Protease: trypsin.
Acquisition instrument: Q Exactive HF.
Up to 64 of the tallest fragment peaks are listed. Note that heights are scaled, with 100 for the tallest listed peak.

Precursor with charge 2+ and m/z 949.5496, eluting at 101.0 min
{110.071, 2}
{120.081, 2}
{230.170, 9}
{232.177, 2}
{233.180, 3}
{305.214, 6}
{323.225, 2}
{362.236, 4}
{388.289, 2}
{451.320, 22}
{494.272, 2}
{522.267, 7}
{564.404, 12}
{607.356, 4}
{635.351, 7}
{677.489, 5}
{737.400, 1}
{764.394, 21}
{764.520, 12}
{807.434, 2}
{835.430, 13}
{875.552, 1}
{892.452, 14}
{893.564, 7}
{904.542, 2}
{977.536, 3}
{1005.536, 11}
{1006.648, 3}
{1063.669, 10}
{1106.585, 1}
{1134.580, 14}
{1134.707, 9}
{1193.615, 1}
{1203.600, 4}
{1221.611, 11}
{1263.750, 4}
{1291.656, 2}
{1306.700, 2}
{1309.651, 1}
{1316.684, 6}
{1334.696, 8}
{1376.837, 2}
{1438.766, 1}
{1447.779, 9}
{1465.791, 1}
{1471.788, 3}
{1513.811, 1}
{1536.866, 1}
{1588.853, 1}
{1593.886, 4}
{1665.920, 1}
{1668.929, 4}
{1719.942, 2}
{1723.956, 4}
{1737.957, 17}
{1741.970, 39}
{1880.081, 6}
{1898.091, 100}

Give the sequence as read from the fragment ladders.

The precursor ion at m/z 949.5496 carries charge 2+, so its neutral mass is 1897.085 Da.

y ions, from the C-terminus, starting at water plus a proton (19.018):
y1 451.320: +432.302 = K(+304.21)
y2 564.404: +113.084 = L/I
y3 677.489: +113.085 = L/I
y4 764.520: +87.031 = S
y5 893.564: +129.044 = E
y6 1006.648: +113.084 = L/I
y7 1063.669: +57.021 = G
y8 1134.707: +71.038 = A
y9 1263.750: +129.043 = E
y10 1376.837: +113.087 = L/I
y11 1536.866: +160.029 = C(+57.02)
Subtract the last y ion from the whole peptide (MH+): 361.23 = G with the terminal +304.21

For the b series, read from the N-terminus and start from a proton (1.007):
b1 362.236: +361.229 = G with the terminal +304.21
b2 522.267: +160.031 = C(+57.02)
b3 635.351: +113.084 = L/I
b4 764.394: +129.043 = E
b5 835.430: +71.036 = A
b6 892.452: +57.022 = G
b7 1005.536: +113.084 = L/I
b8 1134.580: +129.044 = E
b9 1221.611: +87.031 = S
b10 1334.696: +113.085 = L/I
b11 1447.779: +113.083 = L/I
End of the b ladder to MH+ - H2O: 432.30 = K(+304.21)

The peptide (tmtpro)-GC(cam)LEAGLESLLK(tmtpro) is the match, with a theoretical mass of 1897.084 Da. These steps cannot tell L from I.

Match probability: 99%
Peak labels: {"451.320": "y1", "564.404": "y2", "677.489": "y3", "764.520": "y4", "893.564": "y5", "1006.648": "y6", "1063.669": "y7", "1134.707": "y8", "1263.750": "y9", "1376.837": "y10", "1536.866": "y11", "362.236": "b1", "522.267": "b2", "635.351": "b3", "764.394": "b4", "835.430": "b5", "892.452": "b6", "1005.536": "b7", "1134.580": "b8", "1221.611": "b9", "1334.696": "b10", "1447.779": "b11", "875.552": "y5-H2O", "1203.600": "b9-H2O", "1316.684": "b10-H2O", "494.272": "a2", "607.356": "a3", "807.434": "a5", "977.536": "a7", "1106.585": "a8", "1193.615": "a9", "1306.700": "a10", "1898.091": "precursor", "305.214": "whole tag"}